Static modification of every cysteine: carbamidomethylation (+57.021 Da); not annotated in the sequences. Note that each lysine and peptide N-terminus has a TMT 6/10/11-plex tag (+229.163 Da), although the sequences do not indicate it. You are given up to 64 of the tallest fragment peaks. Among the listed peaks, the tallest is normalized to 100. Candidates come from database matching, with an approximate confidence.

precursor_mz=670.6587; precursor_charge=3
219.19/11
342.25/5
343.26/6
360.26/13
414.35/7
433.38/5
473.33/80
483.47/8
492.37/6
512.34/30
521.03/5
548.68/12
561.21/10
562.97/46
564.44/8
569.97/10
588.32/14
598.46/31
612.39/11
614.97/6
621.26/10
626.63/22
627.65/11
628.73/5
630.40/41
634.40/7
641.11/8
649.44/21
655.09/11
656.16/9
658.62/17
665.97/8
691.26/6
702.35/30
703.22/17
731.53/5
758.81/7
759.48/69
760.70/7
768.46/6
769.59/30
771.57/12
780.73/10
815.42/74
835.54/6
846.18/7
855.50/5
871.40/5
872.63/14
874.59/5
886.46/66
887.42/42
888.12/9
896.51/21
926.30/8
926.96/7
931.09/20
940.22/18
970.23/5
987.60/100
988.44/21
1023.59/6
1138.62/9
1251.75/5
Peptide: AISEELDHALNDMTSI plus a sodium ion in place of a proton (+21.982 Da), site not determined (90%)
Protein's organism: Mus musculus
Assigned peaks: 219.19 [y2], 414.35 [b2], 433.38 [y4-18], 473.33 [a3], 483.47 [b3-18], 512.34 [y9^2], 562.97 [b8^2], 569.97 [y10^2], 588.32 [y5], 598.46 [b9^2], 612.39 [b4-18], 626.63 [y11^2], 630.40 [b4], 655.09 [b10^2], 702.35 [y6], 703.22 [y6 M+1], 731.53 [a5], 759.48 [b5], 771.57 [b12-18^2], 780.73 [b12^2], 815.42 [y7], 846.18 [b13^2], 872.63 [b6], 886.46 [y8], 887.42 [y8 M+1], 896.51 [b14^2], 931.09 [b15-18^2], 940.22 [b15^2], 987.60 [b7], 988.44 [b7 M+1], 1023.59 [y9], 1138.62 [y10], 1251.75 [y11]

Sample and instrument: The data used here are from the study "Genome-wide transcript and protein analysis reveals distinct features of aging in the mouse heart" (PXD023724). Biological source: Mus musculus. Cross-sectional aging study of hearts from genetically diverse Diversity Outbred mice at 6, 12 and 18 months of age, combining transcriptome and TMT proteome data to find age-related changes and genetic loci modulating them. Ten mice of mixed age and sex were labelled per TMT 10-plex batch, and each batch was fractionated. Conditions of this sample: strain: Diversity Outbred; material: heart; mixed in run: 10 mice of ages 6, 12 and 18 months, both sexes. Digestion enzyme: trypsin. MS/MS on Orbitrap Fusion, fragmentation by CID. MS2 resolution: low (0.5 m/z tolerance).